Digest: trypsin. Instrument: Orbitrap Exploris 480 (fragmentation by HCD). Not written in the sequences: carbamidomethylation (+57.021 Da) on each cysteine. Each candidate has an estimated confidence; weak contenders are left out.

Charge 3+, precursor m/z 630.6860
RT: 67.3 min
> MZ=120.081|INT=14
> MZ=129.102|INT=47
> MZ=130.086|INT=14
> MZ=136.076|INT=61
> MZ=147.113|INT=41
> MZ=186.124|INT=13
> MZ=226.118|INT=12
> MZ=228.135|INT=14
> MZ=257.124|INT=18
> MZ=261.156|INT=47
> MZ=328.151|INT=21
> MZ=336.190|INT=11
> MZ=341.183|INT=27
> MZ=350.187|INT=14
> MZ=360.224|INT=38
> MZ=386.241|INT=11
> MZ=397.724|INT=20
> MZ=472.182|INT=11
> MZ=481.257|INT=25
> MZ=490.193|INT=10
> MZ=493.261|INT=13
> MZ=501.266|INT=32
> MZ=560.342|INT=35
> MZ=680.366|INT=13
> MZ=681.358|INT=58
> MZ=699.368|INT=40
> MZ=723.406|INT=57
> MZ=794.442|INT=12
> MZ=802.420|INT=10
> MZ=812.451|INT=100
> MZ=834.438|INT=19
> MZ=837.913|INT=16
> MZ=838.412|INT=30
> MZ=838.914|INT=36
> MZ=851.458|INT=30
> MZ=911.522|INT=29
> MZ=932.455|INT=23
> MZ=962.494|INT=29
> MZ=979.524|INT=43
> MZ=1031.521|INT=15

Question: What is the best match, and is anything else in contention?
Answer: TGKVDPTLVQQYSIVNK
Assignment confidence: 90%

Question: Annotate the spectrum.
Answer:
* 129.102 = y1-H2O
* 130.086 = y1-NH3
* 136.076 = imm Y
* 147.113 = y1
* 186.124 = internal GK
* 228.135 = internal VQ
* 257.124 = internal QQ
* 261.156 = y2
* 341.183 = b7-H2O²⁺
* 350.187 = b7²⁺
* 360.224 = y3
* 386.241 = b4
* 397.724 = b8-H2O²⁺
* 481.257 = y8-H2O²⁺
* 501.266 = b5
* 560.342 = y5
* 681.358 = b7-H2O
* 699.368 = b7
* 723.406 = y6
* 794.442 = b8-H2O
* 812.451 = b8
* 834.438 = y7-NH3
* 851.458 = y7
* 911.522 = b9
* 962.494 = y8-NH3
* 979.524 = y8

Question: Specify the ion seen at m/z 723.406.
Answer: The peak at m/z 723.406 comes from y6, that is, the last 6 residues (YSIVNK), charge 1+.